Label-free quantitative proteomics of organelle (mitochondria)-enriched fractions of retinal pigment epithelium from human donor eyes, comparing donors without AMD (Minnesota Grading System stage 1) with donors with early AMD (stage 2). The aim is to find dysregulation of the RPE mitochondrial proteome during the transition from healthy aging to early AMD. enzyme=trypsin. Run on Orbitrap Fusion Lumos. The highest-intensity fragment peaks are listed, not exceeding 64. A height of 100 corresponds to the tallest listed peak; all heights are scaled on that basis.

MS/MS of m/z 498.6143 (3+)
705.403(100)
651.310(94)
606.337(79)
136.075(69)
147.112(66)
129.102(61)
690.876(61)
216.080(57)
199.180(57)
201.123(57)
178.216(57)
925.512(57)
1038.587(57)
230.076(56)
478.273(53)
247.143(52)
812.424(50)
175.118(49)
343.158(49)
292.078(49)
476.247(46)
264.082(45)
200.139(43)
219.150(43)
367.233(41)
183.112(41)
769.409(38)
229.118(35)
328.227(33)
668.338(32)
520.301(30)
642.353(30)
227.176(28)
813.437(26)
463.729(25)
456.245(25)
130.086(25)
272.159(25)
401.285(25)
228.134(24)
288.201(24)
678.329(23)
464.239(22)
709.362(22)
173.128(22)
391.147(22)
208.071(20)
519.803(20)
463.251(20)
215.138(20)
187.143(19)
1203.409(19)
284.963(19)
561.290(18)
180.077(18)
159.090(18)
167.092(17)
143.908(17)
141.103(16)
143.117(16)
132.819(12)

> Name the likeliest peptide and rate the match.
LDNILLDKDGHIK
Assignment confidence: secure

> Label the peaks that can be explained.
y1-18 (129.102), y1-17 (130.086), y1 (147.112), a2 (201.123), b2 (229.118), b3 (343.158), b4 (456.245), y8^2+ (463.251), y9^2+ (519.803), y12^2+ (690.876), y7 (812.424), y8 (925.512), y9 (1038.587)
Likely interfering peptide: C[Carbamidomethyl]MVQFVGR, charge 2, m/z 498.74; its peaks: y1 (175.118), b2 (292.078), b3 (391.147), y4 (478.273), y5 (606.337), y6 (705.403)